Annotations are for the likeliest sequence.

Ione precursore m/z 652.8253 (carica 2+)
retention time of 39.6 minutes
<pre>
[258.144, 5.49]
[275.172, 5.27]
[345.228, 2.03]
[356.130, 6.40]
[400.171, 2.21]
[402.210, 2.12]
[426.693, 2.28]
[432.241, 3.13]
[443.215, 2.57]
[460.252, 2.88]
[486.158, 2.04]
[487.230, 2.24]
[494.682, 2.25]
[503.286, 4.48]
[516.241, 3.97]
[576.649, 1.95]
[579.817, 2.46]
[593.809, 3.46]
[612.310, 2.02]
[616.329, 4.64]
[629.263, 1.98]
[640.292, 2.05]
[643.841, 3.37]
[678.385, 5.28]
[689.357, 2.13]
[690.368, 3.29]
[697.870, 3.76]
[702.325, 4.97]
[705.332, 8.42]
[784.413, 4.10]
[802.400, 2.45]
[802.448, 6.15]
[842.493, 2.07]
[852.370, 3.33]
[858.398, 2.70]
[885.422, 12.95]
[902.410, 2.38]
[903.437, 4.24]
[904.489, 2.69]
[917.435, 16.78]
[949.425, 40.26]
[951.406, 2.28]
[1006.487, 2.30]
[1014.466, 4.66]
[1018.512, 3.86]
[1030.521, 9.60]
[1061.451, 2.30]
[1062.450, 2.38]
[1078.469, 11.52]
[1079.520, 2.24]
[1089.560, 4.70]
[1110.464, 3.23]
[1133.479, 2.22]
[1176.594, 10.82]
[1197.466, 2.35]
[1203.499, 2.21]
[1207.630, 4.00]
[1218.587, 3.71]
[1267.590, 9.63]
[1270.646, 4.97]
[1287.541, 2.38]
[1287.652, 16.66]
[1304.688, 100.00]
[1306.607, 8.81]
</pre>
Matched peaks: y3 = 345.23, y4 = 460.25, y6 = 705.33, y7 = 852.37, y7^2 = 426.69, y8 = 949.43, y9 = 1078.47, y8-CH4SO = 885.42, y9-CH4SO = 1014.47, y9-NH3 = 1061.45, y9-NH3 M+1 = 1062.45
What it could be:
1. IIEPM(ox)AC(pam)DGLR, 99%
PTMs: oxidation on M5 and propionamide on C7
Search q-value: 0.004
Protein: Plasma membrane calcium-transporting ATPase 3 (ATP2B3, Q16720)
Protein positions: 634-644
Protein's organism: Homo sapiens
Measured neutral mass: 1303.636 Da
Stretches of unproven order: A6-C7, G9-R11

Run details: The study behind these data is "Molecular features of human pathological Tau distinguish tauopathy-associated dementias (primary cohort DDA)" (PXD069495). Sample species: Homo sapiens. Recorded for this sample: material: cerebral cortex; clinical group: Alzheimer disease; extract: sarkosyl-insoluble fraction. Digest: trypsin. Data acquired on timsTOF Pro.